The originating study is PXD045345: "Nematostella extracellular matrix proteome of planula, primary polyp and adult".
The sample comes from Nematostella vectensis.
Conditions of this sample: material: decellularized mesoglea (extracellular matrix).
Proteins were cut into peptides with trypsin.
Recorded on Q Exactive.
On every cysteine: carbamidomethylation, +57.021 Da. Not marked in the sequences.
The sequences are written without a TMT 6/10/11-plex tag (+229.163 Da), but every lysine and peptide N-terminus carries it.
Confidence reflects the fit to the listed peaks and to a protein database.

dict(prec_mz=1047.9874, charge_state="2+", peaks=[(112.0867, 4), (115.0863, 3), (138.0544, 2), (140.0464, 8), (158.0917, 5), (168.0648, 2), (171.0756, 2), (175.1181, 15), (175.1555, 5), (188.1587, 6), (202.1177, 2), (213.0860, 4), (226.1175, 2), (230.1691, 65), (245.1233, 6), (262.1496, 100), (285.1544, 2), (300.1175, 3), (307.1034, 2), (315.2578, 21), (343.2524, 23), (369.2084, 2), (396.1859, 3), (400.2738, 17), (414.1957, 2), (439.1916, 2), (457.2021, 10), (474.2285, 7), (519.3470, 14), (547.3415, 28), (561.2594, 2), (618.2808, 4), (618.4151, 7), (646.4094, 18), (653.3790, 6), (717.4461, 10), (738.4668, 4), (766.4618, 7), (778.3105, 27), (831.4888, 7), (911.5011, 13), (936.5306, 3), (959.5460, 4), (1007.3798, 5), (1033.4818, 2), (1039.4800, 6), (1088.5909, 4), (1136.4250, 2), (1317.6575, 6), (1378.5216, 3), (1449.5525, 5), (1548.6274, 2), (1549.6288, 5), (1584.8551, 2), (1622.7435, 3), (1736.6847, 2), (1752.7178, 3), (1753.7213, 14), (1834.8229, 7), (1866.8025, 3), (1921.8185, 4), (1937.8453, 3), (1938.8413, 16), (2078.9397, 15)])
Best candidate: IGFVANQENDCGSPDSR (99%)
Modifications: only the fixed ones | Formula: C83[13C]4H136N25[15N]O32S | Precursor error: -1.8 ppm | Matched intensity: 74% | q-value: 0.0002 | Protein: Fibrinogen C-terminal domain-containing protein (NEMVEDRAFT_v1g248548, A7T1U4) | Residues: 549-565 | Protein's organism: Nematostella vectensis | Measured neutral mass: 2093.960 Da
Interpreted peaks: 175.1181 (y1) | 262.1496 (y2) | 474.2285 (y4) | 561.2594 (y5) | 618.2808 (y6) | 778.3105 (y7) | 1007.3798 (y9) | 1136.4250 (y10) | 1378.5216 (y12) | 1449.5525 (y13) | 1548.6274 (y14) | 1752.7178 (y16) | 343.2524 (b1) | 400.2738 (b2) | 547.3415 (b3) | 646.4094 (b4) | 717.4461 (b5) | 831.4888 (b6) | 959.5460 (b7) | 1088.5909 (b8) | 1317.6575 (b10) | 158.0917 (y1-NH3) | 245.1233 (y2-NH3) | 457.2021 (y4-NH3) | 315.2578 (a1) | 519.3470 (a3) | 618.4151 (a4) | 1039.4800 (precursor-NH3(2+)) | 213.0860 (internal PD) | 285.1544 (internal VAN) | 300.1175 (internal SPD) | 112.0867 (Imm-R-NH3) | 230.1691 (tag ion)